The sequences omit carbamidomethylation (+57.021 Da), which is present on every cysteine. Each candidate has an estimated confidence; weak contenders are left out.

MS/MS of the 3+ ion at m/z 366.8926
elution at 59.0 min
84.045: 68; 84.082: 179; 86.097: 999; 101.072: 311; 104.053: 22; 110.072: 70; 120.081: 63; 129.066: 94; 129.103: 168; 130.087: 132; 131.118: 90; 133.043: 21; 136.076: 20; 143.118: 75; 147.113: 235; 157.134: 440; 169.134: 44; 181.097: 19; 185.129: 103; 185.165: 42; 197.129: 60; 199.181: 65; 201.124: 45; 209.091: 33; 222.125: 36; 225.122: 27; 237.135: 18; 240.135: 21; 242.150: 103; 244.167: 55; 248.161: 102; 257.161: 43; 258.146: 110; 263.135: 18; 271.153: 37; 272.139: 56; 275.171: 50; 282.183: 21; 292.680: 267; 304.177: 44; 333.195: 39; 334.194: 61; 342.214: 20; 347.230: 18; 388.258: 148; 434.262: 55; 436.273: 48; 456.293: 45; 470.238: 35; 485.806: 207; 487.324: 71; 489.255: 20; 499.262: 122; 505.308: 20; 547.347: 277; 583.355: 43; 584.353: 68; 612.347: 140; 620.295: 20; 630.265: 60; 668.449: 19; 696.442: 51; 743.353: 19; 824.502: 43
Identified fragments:
147.113 y1 +K
275.171 y2 +Q
388.258 y3 +L
487.324 y4 +V
244.167 y4^2
436.273 y7^2 +RDI
485.806 y8^2 +V
129.066 b2 +GA
499.262 b5 +VRD
612.347 b6 +I
824.502 b8 +VL
129.103 y1-H2O
130.087 y1-NH3
257.161 y2-H2O
258.146 y2-NH3
101.072 a2
584.353 a6
242.150 internal LQ
84.045 Q-NH3 immonium
84.082 K-NH3 immonium
86.097 L/I immonium
Top candidate: GAVRDIVLQK
How sure: 99%
Mods: none
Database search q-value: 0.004
Organism: Mus musculus
Measured neutral mass: 1097.656 Da
Residues whose order the peaks leave open: G1-A2, R4-D5

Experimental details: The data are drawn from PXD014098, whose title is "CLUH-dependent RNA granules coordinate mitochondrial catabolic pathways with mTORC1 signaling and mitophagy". The origin of the sample is Mus musculus. The protein sample was treated with trypsin for digestion. Which instrument and fragmentation? Q Exactive and HCD.